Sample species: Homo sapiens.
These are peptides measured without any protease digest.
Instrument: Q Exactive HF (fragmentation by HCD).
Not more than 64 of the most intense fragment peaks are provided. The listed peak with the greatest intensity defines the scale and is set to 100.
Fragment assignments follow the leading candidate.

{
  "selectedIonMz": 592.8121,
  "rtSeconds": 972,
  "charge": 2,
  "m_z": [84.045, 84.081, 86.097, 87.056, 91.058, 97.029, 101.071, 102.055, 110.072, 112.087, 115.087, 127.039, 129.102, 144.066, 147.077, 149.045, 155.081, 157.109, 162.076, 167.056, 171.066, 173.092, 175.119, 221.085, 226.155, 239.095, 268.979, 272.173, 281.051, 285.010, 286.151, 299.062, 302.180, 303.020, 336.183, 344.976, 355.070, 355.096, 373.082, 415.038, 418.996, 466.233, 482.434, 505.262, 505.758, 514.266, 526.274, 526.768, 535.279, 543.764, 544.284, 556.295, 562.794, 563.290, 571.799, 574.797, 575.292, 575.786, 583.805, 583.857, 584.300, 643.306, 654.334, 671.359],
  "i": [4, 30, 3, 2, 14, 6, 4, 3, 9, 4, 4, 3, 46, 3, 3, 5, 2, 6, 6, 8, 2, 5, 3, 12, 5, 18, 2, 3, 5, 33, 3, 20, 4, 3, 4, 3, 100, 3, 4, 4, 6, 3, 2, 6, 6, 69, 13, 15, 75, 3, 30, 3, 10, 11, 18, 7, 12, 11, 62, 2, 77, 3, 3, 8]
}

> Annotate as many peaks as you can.
272.173 → y2
671.359 → y5
336.183 → y5(2+)
286.151 → b2
514.266 → b4
643.306 → b5
535.279 → b8(2+)
654.334 → y5-NH3
505.758 → y8-H2O(2+)
526.274 → b8-H2O(2+)
526.768 → b8-NH3(2+)
583.805 → parent-H2O(2+)
584.300 → parent-NH3(2+)
556.295 → ERNR internal
84.045 → imm. E-H2O
86.097 → imm. L/I
87.056 → imm. N
102.055 → imm. E
112.087 → imm. R-NH3

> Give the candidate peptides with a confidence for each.
REIDERNRP [probable]